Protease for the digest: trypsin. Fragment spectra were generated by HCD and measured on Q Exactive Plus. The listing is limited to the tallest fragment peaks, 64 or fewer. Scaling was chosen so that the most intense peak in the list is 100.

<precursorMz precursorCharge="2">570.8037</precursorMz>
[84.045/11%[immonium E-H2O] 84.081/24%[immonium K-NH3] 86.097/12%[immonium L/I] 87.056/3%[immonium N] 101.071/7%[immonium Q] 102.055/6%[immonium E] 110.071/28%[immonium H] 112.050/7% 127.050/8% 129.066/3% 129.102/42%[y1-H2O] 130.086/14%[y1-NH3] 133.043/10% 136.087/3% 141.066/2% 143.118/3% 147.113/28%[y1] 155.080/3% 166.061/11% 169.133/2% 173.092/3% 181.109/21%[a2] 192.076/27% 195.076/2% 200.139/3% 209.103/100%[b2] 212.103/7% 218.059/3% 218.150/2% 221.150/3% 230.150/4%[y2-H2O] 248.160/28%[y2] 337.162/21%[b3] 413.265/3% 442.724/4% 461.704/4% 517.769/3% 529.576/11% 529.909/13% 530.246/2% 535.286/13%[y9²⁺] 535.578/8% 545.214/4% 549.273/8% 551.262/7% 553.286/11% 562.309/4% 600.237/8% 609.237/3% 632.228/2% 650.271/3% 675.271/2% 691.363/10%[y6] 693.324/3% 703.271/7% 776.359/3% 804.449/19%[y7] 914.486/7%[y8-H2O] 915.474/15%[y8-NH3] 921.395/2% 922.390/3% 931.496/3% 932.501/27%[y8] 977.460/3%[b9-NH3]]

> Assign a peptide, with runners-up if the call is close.
AHQIENTVTK [0.99]

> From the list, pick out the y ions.
y1, y2, y6, y7, y8 and y9.

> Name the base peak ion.
The annotation at m/z 209.103 is b2, which stands for the first 2 residues (AH), charge 1+.

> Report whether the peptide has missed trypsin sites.
Zero.

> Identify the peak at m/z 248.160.
m/z: 248.160 | Ion: y2 | Description: the last 2 residues (TK), charge 1+